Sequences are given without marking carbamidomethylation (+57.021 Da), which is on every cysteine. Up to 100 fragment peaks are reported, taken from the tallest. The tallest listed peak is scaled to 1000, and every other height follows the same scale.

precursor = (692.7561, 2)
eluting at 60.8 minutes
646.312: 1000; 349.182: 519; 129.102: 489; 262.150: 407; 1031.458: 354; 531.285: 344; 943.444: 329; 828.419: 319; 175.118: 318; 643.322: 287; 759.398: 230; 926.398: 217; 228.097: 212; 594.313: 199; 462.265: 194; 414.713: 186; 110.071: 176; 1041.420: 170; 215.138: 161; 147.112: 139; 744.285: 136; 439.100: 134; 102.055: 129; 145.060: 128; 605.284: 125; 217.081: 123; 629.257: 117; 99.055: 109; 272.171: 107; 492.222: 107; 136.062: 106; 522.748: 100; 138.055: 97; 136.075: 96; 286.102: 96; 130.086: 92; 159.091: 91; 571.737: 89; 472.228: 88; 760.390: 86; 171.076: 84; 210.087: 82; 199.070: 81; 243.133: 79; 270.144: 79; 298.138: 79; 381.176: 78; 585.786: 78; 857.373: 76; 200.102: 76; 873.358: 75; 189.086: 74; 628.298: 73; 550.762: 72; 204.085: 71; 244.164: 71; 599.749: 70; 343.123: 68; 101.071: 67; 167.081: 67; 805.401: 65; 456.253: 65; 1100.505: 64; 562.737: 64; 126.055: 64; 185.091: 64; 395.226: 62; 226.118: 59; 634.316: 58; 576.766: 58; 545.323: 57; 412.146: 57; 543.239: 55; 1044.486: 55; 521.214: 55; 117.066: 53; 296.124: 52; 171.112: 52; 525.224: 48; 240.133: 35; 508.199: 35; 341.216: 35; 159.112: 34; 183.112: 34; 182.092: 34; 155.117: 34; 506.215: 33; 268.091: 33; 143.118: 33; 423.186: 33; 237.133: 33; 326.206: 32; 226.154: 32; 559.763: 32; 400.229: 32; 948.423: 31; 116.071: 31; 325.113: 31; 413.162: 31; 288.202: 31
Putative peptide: GSTDS(ph)LDS(ph)LSSR [high]
Mods: phosphorylation on S5 and phosphorylation on S8 | Elemental formula: C47H83N15O29P2 | Calculated monoisotopic mass: 1383.4956 Da | Error: +1.5 ppm | Explained intensity: 38% | Bond coverage: 8 of 11 | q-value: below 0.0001 | From protein: Neurabin-1 (PPP1R9A, F7H7K4) | Organism: Macaca mulatta | Observed mass: 1383.498 Da | Stretches of unproven order: G1-S2, T3-S5
Fragment assignments:
- a2, 117.066
- b2, 145.060
- y1, 175.118
- b3-18, 228.097
- y2, 262.150
- b4-18, 343.123
- y3, 349.182
- y4, 462.265
- y9-98(2+), 521.214
- y5-98, 531.285
- b6-98, 543.239
- y10-98(2+), 571.737
- y5, 629.257
- y6-98, 646.312
- y6, 744.285
- y7-98, 759.398
- y7, 857.373
- y8-98, 926.398
- y9-98, 1041.420

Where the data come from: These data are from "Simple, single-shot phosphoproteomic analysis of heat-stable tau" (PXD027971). Species in the dataset: Macaca mulatta and Rattus norvegicus. Recorded for this sample: material: dorsolateral prefrontal cortex; time: 25.3 years of age; age group: aged; extract: heat-stable fraction, TiO2 phosphopeptide enrichment. enzyme=trypsin. Instrument used: Q Exactive.